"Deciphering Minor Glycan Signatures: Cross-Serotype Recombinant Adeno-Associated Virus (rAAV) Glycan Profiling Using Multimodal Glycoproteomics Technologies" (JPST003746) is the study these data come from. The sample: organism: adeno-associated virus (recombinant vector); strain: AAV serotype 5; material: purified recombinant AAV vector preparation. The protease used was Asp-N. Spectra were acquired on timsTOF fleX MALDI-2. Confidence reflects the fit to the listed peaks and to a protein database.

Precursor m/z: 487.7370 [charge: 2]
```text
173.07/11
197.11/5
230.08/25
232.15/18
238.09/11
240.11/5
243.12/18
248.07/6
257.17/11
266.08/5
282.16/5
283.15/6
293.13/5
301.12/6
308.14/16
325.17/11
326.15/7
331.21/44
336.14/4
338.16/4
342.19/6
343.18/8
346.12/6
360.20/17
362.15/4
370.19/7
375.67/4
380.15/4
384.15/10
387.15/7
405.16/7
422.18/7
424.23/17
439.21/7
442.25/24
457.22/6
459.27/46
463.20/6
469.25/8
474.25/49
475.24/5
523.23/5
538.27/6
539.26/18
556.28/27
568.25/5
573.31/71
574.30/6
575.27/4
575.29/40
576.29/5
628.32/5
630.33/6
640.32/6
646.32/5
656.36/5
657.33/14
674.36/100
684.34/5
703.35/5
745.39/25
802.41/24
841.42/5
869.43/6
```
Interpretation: DGGATNQGRV
Match confidence: firm
Modifications: none
Calculated mass: 973.4577 Da
Precursor mass error: +1.8 ppm
Backbone bonds with an ion: 5 of 9
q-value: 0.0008
Measured neutral mass: 973.459 Da
Termini: one end was not made by the enzyme
Matched peaks:
384.15 → b5-H2O
459.27 → y4
556.28 → y5-NH3
573.31 → y5
657.33 → y6-NH3
674.36 → y6
745.39 → y7
802.41 → y8
841.42 → y9-H2O